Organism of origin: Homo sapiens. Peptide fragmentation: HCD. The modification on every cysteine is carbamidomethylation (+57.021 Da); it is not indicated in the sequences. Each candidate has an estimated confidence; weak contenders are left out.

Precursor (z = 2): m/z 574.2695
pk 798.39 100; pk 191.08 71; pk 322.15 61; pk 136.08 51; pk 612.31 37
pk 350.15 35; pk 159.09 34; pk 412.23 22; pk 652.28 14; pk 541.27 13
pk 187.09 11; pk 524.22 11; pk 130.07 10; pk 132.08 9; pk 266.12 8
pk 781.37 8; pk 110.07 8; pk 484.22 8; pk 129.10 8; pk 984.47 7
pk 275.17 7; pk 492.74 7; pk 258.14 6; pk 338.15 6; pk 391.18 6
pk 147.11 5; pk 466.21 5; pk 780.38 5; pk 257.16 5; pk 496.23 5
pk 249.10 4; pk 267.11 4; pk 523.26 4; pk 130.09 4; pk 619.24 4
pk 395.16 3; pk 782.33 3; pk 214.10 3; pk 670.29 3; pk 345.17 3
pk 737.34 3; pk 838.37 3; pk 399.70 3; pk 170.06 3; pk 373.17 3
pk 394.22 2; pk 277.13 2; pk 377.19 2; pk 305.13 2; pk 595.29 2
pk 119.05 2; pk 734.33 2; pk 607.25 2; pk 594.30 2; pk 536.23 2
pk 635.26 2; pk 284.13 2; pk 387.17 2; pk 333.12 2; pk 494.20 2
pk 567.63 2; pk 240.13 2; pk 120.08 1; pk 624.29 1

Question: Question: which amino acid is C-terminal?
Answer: Lysine, i.e. K.

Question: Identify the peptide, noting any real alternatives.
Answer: YWWAEHQK
Match confidence: 99%

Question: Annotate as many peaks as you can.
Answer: {"y1": 147.11, "y2": 275.17, "y3": 412.23, "y4": 541.27, "y5": 612.31, "y6": 798.39, "y6^2": 399.70, "y7": 984.47, "y7^2": 492.74, "b2": 350.15, "b3": 536.23, "y1-18": 129.10, "y1-17": 130.09, "y2-18": 257.16, "y2-17": 258.14, "y3-18": 394.22, "y4-18": 523.26, "y5-18": 594.30, "y6-18": 780.38, "y6-17": 781.37, "y6-17^2": 391.18, "y7-17^2": 484.22, "a2": 322.15, "EH-18 internal": 249.10, "HQ internal": 266.12, "EH internal": 267.11, "AEH internal": 338.15, "WW-28 internal": 345.17, "WW internal": 373.17, "WAE internal": 387.17, "AEHQ internal": 466.21, "WAEH internal": 524.22, "Imm-H": 110.07, "Imm-Y": 136.08, "Imm-W": 159.09}

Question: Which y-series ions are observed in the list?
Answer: y1, y2, y3, y4, y5, y6 and y7.

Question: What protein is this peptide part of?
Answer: DNA-dependent metalloprotease SPRTN (SPRTN, Q9H040), residues 196 to 203.

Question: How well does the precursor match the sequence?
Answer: From the calculated m/z, 574.2696, an error of -0.2 ppm follows.

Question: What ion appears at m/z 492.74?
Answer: Ion y7^2 is the peak at m/z 492.74: the last 7 residues (WWAEHQK), charge 2+.